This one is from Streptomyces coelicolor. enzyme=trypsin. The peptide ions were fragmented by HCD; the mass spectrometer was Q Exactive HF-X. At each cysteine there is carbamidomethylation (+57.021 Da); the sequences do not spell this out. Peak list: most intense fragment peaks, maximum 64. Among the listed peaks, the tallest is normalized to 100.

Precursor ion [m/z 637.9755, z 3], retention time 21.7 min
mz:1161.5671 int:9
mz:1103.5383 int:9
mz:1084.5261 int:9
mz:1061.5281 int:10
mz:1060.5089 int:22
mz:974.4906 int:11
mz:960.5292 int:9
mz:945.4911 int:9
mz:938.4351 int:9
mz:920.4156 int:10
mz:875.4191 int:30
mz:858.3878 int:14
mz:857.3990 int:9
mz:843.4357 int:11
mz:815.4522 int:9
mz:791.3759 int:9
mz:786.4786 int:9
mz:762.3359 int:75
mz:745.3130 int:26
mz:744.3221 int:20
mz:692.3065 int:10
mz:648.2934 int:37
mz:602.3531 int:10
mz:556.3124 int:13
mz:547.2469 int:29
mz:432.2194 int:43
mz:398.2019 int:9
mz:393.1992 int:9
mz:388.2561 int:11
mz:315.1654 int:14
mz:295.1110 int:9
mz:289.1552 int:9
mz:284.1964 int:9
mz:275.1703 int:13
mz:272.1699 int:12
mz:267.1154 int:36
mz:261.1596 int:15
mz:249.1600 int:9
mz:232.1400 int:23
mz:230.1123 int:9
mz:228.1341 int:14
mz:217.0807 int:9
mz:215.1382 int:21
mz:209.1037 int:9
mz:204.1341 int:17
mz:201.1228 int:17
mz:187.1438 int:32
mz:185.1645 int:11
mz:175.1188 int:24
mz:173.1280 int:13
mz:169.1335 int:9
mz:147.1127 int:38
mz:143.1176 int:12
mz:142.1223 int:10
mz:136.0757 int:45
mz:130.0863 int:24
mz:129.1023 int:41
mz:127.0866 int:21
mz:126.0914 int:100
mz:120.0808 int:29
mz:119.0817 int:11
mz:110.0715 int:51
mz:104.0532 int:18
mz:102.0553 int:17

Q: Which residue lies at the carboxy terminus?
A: Arginine [R].

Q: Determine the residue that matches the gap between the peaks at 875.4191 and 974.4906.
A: With a residue mass of 99.0684, valine (V) matches the gap of 99.0715.

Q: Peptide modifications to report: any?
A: Modified: yes (acetylation on K5).

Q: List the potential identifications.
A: MYSGK(ac)TVEVLNTDAEGR (near certain, 99%)

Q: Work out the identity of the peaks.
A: y1 175.1188, y2 232.1400, y4 432.2194, y5 547.2469, y6 648.2934, y7 762.3359, y8 875.4191, y9 974.4906, y10 1103.5383, b2 295.1110, b8 938.4351, y7-18 744.3221, y7-17 745.3130, y8-17 858.3878, b6-18 692.3065, b7-18 791.3759, b8-18 920.4156, a2 267.1154, SGK(ac) internal 315.1654, imm(E) 102.0553, imm(M) 104.0532, imm(K(ac)-17) 126.0914, imm(Y) 136.0757, imm(K(ac)) 143.1176

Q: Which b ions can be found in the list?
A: b2 and b8.

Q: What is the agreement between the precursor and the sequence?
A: The m/z should be 637.9754 in theory, so the error is +0.1 ppm.